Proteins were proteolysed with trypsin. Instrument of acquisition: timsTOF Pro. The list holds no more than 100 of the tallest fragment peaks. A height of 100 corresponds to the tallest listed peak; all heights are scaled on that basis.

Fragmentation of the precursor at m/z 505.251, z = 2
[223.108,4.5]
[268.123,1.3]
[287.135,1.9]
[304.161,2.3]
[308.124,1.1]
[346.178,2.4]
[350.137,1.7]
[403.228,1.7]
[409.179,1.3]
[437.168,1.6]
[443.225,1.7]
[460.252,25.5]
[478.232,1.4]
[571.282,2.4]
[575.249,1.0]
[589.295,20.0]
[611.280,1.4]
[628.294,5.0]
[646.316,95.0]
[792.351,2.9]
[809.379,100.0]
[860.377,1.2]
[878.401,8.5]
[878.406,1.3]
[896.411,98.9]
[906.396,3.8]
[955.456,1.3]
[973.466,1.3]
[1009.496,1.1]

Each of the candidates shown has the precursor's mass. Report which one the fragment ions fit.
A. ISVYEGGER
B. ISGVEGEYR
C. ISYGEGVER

C, that is, ISYGEGVER. b and y ion matches: 3 for A, 2 for B and 7 for C.

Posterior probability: 0.99
Fragment assignments:
287.135 → y2-NH3
304.161 → y2
308.124 → internal SYG
346.178 → b3-H2O
350.137 → internal YGE
403.228 → y3
437.168 → internal SYGE
443.225 → y4-NH3
460.252 → y4
571.282 → y5-H2O
589.295 → y5
646.316 → y6
792.351 → y7-NH3
809.379 → y7
878.401 → y8-H2O
896.411 → y8
1009.496 → prec